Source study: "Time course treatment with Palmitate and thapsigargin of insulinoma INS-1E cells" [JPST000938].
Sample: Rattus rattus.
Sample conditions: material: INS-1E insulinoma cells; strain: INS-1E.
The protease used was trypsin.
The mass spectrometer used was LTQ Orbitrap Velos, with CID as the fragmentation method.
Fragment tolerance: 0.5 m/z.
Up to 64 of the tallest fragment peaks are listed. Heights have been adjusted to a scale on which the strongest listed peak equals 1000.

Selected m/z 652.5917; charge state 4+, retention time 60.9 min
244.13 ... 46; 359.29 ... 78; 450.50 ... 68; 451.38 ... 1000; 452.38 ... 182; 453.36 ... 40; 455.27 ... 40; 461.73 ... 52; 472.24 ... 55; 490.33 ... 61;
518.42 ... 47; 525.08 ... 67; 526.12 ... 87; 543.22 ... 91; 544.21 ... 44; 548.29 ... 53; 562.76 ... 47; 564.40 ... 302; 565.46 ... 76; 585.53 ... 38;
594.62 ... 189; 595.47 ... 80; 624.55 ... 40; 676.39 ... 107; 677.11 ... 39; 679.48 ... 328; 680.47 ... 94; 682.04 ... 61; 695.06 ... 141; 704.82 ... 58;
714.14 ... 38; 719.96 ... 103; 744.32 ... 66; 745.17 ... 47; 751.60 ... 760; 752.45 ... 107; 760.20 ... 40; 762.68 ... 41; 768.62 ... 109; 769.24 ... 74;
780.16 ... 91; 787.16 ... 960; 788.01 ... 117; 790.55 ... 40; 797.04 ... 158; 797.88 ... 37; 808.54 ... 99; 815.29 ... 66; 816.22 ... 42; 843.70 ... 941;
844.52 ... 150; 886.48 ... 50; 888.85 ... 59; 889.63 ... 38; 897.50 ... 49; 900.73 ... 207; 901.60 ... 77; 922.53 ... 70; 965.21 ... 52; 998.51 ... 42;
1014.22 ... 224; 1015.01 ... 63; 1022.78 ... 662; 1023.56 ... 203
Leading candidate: (itraq8)-QDAYDGRDYIALNEDLK(itraq8), probability 0.99
Formula: C100[13C]14H179N29[15N]2O38
Mass error: -2.3 ppm
Share of listed intensity explained: 63%
Cleavages seen: 10 of 16
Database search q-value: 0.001
Residues the ladder does not order: Q1-D2, A3-D5, G6-Y9
Peak assignments: y1 (451.38), y1 iso1 (452.38), b2 (548.29), y2 (564.40), y2 iso1 (565.46), y3 (679.48), y3 iso1 (680.47), b9^2 (695.06), b10^2 (751.60), b11^2 (787.16), y4-H2O (790.55), y4 (808.54), b12^2 (843.70), b5 (897.50), b13^2 (900.73), y5 (922.53), b14^2 (965.21), b15^2 (1022.78)